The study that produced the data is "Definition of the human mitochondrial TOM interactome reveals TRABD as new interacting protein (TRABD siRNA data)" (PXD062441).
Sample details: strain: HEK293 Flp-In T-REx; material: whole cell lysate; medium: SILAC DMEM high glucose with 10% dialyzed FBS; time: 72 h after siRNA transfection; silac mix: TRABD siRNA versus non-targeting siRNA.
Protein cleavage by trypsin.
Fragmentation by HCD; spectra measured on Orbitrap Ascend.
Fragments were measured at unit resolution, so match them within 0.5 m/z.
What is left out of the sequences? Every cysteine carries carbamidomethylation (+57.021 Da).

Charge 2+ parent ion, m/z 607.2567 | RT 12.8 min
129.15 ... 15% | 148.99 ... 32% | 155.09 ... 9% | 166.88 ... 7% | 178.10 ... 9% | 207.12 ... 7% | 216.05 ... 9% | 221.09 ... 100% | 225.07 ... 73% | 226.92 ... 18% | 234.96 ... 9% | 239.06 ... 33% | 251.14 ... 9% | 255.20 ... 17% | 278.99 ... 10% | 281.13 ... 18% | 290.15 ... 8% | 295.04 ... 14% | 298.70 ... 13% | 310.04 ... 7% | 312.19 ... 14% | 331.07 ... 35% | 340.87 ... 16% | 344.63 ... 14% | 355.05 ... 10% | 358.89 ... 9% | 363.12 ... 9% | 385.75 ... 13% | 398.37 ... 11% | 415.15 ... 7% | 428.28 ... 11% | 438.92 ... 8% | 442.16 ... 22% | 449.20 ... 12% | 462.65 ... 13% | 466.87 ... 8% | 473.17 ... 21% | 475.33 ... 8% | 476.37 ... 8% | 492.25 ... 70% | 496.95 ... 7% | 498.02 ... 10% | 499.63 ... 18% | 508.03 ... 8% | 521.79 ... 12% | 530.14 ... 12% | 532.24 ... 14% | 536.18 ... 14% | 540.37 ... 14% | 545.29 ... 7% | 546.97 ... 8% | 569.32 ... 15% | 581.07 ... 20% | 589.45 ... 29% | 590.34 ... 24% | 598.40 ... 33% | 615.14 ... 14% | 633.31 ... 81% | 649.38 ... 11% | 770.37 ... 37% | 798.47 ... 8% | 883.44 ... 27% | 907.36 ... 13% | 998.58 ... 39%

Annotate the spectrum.
y4: 473.17
y5 +C: 633.31
y6 +H: 770.37
y6++: 385.75
y7 +L: 883.44
y8 +D: 998.58
b2 +SQ: 216.05
b3 +D: 331.07
b7: 798.47
prec-H2O++: 598.40

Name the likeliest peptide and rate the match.
SQDLHCGACR[Label:13C(6)15N(4)]
Posterior probability: 0.99